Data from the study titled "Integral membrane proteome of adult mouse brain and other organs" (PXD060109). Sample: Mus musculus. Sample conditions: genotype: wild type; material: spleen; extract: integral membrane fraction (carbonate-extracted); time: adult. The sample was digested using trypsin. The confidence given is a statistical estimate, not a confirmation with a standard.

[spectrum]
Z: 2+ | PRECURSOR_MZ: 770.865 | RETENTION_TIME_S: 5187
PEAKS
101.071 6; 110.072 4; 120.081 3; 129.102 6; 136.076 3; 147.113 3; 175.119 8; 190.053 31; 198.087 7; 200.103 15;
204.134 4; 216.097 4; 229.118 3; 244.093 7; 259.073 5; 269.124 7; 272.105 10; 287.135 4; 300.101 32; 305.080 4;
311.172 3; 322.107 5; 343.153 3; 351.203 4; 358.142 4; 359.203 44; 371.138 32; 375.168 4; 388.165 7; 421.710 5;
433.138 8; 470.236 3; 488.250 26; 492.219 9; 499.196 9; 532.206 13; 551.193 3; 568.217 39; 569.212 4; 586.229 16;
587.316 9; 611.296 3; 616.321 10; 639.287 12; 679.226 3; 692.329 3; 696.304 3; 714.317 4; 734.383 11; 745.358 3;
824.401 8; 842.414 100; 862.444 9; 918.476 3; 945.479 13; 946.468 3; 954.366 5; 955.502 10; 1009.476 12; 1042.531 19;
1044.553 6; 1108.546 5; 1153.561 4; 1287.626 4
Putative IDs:
#1 C[Pyro-carbamidomethyl]GVAQSIPEGAHFGK (70%)
Neutral mass: 1539.715 Da
Ion assignments: {"101.071": "imm(Q)", "110.072": "imm(H)", "120.081": "imm(F)", "129.102": "y1-H2O", "147.113": "y1", "198.087": "int. QS-H2O", "200.103": "int. AQ", "204.134": "y2", "216.097": "int. QS", "269.124": "int. AQS-H2O", "272.105": "a3", "287.135": "int. AQS", "300.101": "b3", "351.203": "y3", "371.138": "b4", "421.710": "y8^2", "492.219": "int. PEGAH", "499.196": "b5", "568.217": "b6-H2O", "586.229": "b6", "616.321": "y6", "639.287": "int. PEGAHF", "745.358": "y7", "824.401": "y8-H2O", "842.414": "y8", "955.502": "y9", "1042.531": "y10", "1153.561": "y11-NH3"}